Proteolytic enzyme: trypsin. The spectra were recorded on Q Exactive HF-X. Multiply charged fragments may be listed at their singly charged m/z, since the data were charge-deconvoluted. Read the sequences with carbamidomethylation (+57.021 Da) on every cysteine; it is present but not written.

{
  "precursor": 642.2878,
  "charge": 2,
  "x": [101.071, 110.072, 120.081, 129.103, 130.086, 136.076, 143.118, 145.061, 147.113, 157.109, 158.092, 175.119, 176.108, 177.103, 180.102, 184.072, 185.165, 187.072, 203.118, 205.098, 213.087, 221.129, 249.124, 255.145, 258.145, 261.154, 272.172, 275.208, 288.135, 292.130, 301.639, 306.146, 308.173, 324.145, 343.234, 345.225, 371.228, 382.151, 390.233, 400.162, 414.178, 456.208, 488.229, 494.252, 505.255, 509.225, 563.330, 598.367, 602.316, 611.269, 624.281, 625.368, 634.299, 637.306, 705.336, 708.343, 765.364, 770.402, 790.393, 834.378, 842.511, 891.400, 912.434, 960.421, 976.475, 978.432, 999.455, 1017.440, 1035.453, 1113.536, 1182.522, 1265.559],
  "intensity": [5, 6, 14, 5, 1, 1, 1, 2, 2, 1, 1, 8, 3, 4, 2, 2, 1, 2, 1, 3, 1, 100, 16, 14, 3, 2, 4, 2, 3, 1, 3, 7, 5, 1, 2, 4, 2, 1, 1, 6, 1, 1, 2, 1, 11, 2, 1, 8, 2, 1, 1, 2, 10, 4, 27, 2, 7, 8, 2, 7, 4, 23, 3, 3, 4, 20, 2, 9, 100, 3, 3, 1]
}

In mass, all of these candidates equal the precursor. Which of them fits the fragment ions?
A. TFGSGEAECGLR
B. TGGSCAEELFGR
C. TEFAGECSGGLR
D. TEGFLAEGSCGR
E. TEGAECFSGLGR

A (TFGSGEAECGLR). How many b and y ions match? 12 for A, 2 for B, 3 for C, 2 for D and 3 for E.

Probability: 99%
Labelled peaks:
  175.119 y1
  345.225 y3
  505.255 y4
  634.299 y5
  705.336 y6
  834.378 y7
  891.400 y8
  978.432 y9
  1035.453 y10
  1182.522 y11
  249.124 b2
  306.146 b3
  157.109 y1-H2O
  158.092 y1-NH3
  488.229 y4-NH3
  960.421 y9-H2O
  1017.440 y10-H2O
  509.225 y10-H2O++
  288.135 b3-H2O
  221.129 a2
  145.061 GS internal
  177.103 FG-CO internal
  187.072 GE internal
  205.098 FG internal
  292.130 FGS internal
  120.081 imm(F)